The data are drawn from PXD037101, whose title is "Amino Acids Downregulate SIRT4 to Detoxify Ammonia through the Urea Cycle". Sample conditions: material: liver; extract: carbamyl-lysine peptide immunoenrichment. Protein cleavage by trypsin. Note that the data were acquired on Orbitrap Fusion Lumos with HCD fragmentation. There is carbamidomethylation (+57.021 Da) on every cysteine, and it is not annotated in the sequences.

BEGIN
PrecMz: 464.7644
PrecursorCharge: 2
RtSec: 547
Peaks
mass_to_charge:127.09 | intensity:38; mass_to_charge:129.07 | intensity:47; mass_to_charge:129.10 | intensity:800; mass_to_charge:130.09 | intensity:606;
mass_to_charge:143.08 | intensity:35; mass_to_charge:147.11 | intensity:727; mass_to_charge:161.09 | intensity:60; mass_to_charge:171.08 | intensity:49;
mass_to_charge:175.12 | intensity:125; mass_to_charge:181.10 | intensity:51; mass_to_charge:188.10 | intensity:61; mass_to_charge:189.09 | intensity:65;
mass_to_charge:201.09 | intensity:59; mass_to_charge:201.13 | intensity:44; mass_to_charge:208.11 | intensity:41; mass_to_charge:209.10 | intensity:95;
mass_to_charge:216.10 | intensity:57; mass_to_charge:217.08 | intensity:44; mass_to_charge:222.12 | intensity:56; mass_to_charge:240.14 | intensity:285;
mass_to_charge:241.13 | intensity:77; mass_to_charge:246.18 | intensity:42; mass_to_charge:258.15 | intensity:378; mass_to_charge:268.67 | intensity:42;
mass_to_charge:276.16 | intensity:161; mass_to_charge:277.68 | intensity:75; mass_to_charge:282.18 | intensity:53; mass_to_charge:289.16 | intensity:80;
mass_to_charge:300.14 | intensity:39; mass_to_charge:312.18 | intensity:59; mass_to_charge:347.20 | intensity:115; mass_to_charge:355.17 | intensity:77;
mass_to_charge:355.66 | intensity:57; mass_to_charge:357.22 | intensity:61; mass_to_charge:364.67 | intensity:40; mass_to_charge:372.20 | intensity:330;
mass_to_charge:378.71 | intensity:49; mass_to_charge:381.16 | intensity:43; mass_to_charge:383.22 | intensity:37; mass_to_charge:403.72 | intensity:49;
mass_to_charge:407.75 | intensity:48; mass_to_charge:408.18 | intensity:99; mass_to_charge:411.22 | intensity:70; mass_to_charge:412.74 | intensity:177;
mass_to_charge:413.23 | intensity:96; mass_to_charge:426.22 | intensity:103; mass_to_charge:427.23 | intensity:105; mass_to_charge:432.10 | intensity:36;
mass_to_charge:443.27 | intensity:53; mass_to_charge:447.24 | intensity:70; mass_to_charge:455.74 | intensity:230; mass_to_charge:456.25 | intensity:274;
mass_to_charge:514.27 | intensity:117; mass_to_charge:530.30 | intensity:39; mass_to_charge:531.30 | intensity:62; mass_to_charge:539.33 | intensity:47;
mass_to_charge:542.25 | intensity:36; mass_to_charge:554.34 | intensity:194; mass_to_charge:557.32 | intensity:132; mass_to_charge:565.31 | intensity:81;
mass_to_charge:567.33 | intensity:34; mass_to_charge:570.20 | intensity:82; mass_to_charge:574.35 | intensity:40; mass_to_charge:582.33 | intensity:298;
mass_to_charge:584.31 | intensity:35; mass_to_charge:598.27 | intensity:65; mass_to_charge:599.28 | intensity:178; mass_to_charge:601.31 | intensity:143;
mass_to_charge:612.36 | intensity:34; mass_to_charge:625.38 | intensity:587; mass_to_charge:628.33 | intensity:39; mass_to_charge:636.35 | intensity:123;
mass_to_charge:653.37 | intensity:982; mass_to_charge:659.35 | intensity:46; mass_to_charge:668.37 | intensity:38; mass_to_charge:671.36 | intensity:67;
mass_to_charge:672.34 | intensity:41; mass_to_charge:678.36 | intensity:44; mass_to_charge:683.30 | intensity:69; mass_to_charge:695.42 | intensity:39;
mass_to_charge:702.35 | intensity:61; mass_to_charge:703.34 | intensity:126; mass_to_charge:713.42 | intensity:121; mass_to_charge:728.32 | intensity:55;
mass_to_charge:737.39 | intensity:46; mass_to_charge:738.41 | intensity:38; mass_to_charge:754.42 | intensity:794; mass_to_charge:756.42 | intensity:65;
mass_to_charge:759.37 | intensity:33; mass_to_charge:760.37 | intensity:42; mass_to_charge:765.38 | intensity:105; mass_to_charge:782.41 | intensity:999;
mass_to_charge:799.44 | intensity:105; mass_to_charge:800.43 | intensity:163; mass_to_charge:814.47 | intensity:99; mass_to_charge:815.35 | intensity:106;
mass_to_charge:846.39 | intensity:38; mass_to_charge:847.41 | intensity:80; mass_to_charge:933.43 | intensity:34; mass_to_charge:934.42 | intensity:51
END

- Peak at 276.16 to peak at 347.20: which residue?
  That is a gap of 71.04, so it matches alanine (A) (residue mass 71.04).

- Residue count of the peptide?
  8 amino acid residues.

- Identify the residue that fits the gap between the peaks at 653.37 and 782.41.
  The distance between the peaks is 129.04, which fits the residue mass of glutamate (E), 129.04.

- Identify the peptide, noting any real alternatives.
  NTRPLAEK (99%)

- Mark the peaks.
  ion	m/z
b7	782.41
b6	653.37
y1-H2O	129.10
a7	754.42
y1	147.11
y1-NH3	130.09
a6	625.38
y2-H2O	258.15
b3	372.20
b5	582.33
precursor-NH3++	456.25
a5	554.34
y2	276.16
y5	557.32
b6-NH3	636.35
y6	713.42
y3	347.20
b7-NH3	765.38
y7	814.47
b5-NH3	565.31
b3-NH3	355.17
a2	188.10
y6++	357.22
AE internal	201.09
b2	216.10
y4-NH3++	222.12
PLA internal	282.18
y7++	407.75
y5-H2O	539.33
y6-H2O	695.42
Apparently also in the isolation window: EKVTSSGTSTTHR/3 at m/z 464.24, with y1 175.12, y3 413.23, y4 514.27, y5 601.31, y7 759.37